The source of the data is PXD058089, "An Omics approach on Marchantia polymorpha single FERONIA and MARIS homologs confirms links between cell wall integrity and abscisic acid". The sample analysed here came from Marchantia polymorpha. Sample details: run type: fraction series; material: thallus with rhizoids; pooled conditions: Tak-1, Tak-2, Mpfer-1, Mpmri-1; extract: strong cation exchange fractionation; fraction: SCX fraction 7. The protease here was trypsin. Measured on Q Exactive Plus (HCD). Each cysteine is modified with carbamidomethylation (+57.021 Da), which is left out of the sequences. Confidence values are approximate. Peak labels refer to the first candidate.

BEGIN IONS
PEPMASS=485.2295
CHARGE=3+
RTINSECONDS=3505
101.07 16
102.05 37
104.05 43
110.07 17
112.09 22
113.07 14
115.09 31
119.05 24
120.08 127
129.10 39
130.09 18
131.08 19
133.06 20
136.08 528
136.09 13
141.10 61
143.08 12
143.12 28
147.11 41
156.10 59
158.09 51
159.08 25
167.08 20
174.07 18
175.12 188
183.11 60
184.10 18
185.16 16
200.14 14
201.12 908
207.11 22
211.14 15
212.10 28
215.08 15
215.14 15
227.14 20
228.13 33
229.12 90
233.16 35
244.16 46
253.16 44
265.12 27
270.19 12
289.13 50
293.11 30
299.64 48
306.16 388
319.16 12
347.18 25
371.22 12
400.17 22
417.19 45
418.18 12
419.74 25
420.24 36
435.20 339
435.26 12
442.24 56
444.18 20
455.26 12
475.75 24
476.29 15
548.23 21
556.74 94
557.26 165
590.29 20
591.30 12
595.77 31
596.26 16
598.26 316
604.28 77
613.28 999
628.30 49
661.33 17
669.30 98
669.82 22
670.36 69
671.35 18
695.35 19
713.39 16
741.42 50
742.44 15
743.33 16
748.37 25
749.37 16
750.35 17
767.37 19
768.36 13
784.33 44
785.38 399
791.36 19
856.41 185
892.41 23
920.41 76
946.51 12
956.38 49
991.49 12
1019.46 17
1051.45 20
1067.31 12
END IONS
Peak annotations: 175.12 -> y1 +R, 306.16 -> y2 +M, 435.20 -> y3 +E, 598.26 -> y4 +Y, 299.64 -> y4++, 669.30 -> y5 +A, 784.33 -> y6 +D, 956.38 -> y8 +GD, 556.74 -> y9++ +R, 613.28 -> y10++ +L, 669.82 -> y11++ +I, 229.12 -> b2 +DI, 670.36 -> b6, 785.38 -> b7 +D, 856.41 -> b8 +A, 158.09 -> y1-NH3, 289.13 -> y2-NH3, 417.19 -> y3-H2O, 418.18 -> y3-NH3, 548.23 -> y9-NH3++, 604.28 -> y10-H2O++, 767.37 -> b7-H2O, 201.12 -> a2, 265.12 -> int(YE-CO), 270.19 -> int(LR), 293.11 -> int(YE), 442.24 -> int(LRGD), 444.18 -> int(RGDD), 102.05 -> imm(E), 104.05 -> imm(M), 112.09 -> imm(R-NH3), 136.08 -> imm(Y)
Assignment: DILRGDDAYEMR
How sure: 99%
Modifications: none | Precursor mass error: -0.0 ppm | Bond coverage: 10 of 11 | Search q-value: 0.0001 | Protein match: Trafficking protein particle complex subunit (AXG93_2016s1000, A0A176VXS5) | Measured neutral mass: 1452.667 Da | Residues whose order the peaks leave open: G5-D6